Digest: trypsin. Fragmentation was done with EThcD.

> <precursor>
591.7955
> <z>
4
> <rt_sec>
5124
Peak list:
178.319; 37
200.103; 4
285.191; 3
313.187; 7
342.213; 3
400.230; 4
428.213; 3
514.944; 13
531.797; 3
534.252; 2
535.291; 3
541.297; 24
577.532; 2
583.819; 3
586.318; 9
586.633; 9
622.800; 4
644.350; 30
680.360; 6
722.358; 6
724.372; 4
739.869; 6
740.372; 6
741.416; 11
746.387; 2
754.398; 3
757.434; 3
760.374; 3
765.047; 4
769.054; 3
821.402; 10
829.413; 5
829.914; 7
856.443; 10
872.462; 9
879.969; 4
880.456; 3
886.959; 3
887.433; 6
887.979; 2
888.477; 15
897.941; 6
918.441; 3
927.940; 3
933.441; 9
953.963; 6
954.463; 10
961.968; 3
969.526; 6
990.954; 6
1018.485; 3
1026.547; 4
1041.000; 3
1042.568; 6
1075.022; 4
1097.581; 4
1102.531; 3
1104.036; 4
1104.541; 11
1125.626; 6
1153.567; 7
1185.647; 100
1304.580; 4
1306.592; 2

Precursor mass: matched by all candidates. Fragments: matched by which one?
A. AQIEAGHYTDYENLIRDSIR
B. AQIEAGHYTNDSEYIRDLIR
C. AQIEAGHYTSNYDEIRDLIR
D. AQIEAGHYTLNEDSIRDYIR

B
Series b, y, c and z, matched ions: 16 for A, 20 for B, 18 for C and 16 for D.

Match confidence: near certain
Identified fragments: {"1104.541": "c19^2+i", "954.463": "z16^2+i", "821.402": "z13^2", "933.441": "c16^2", "313.187": "b3", "829.914": "y13^2+i", "722.358": "y18^3", "740.372": "z12^2+i", "953.963": "z16^2", "887.433": "c8", "990.954": "c17^2", "739.869": "z12^2", "897.941": "y14^2", "829.413": "y13^2", "724.372": "c7", "1075.022": "z18^2", "1104.036": "c19^2", "200.103": "b2", "1304.580": "c12", "765.047": "y19^3", "961.968": "y16^2", "918.441": "z15^2", "1018.485": "z17^2", "285.191": "a3", "1102.531": "c10", "534.252": "b10-H2O^2"}